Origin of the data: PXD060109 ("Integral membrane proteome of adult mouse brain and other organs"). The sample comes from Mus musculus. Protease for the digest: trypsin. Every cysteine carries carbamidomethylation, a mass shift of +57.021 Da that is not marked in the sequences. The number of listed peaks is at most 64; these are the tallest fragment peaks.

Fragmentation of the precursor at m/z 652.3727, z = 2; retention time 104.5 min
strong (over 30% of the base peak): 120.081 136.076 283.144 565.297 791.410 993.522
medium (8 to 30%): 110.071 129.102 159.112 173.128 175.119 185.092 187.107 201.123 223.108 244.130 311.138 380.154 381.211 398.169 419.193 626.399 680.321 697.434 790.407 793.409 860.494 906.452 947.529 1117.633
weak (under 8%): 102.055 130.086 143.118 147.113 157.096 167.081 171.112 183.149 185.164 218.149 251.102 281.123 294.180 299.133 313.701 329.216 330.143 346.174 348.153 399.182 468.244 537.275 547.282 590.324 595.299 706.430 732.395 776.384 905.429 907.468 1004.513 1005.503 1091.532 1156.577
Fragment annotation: 175.119 y1, 626.399 y6, 313.701 y6 2+, 697.434 y7, 860.494 y8, 947.529 y9, 1117.633 y11, 187.107 b2, 244.130 b3, 159.112 a2, 419.193 int(SYAP), 136.076 imm Y
Interpretation: SVGLSYAPALLGR
Assignment confidence: confident
PTMs: none
Mass error: +1.0 ppm
Share of listed intensity explained: 27%
Backbone bonds with an ion: 7 of 12
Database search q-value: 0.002
Source protein: Solute carrier family 25 member 16 (Slc25a16, Q8C0K5)
Location: 215-227
Species: Mus musculus
Observed mass: 1302.731 Da
Residues whose order the peaks leave open: S1-V2, P8-G12